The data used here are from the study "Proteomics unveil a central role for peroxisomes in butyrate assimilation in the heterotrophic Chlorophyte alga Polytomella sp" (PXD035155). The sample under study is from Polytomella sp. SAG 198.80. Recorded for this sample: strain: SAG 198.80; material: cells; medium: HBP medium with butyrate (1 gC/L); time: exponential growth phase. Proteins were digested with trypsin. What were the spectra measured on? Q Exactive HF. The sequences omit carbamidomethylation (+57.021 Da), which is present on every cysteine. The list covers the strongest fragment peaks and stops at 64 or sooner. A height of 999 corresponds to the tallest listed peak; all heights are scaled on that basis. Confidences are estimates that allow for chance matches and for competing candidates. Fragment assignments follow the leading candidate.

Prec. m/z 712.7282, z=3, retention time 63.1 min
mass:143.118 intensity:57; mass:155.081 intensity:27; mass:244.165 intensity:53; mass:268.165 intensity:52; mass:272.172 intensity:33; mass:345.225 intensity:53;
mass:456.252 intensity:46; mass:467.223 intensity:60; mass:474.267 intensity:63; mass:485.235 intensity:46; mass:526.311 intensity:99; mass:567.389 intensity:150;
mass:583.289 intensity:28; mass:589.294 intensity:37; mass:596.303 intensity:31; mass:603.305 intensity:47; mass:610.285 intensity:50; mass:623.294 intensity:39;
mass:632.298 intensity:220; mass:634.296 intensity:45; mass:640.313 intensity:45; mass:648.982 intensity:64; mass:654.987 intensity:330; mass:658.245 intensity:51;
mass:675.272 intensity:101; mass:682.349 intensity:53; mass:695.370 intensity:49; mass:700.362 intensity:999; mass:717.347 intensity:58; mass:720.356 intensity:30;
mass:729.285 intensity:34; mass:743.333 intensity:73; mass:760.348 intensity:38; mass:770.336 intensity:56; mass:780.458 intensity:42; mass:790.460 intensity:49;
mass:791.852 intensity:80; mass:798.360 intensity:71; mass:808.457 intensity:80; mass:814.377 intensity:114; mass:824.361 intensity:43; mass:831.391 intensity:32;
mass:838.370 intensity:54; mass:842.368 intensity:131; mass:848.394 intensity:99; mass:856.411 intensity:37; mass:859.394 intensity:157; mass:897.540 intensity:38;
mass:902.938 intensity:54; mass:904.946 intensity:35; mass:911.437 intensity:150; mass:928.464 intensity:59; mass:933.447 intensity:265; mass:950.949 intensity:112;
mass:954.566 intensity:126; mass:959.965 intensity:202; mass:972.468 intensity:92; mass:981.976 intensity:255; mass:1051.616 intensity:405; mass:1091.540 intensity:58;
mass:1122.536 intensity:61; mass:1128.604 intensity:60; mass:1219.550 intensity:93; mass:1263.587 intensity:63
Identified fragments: 244.165 (y2 +PK) | 567.389 (y5 +PLL) | 897.540 (y9) | 954.566 (y10 +G) | 1051.616 (y11 +P) | 526.311 (y11(2+)) | 675.272 (b6) | 859.394 (b8 +LA) | 972.468 (b9 +I) | 658.245 (b6-NH3) | 842.368 (b8-NH3) | 268.165 (int(IPG)) | 485.235 (int(PGGSSV))
Candidates, best first:
1) GGW(diox)DNLLAIIPGGSSVPLLPK (prob. 0.35)